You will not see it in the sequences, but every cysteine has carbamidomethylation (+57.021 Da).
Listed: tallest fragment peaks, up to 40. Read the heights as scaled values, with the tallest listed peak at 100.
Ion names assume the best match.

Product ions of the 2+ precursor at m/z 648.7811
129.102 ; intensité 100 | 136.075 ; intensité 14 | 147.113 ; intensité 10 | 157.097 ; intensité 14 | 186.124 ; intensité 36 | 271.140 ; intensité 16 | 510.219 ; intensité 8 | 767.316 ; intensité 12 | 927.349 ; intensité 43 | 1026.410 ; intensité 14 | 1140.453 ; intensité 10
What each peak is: 129.102 = a2 | 147.113 = y1 | 157.097 = b2 | 271.140 = b3 | 767.316 = y6 | 927.349 = y7 | 1026.410 = y8 | 1140.453 = y9
Likeliest peptide: GVNVCQ(deam)ETCTK
Match probability: 60%
Alternatives: something else 40%

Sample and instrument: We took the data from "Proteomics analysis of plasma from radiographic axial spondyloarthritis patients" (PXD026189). The sample is from Homo sapiens. Sample details: material: depleted plasma; treatment: adalimumab; clinical group: axial spondyloarthritis, non-responder. Proteolysis was carried out with trypsin. The mass spectrometer was Q Exactive HF.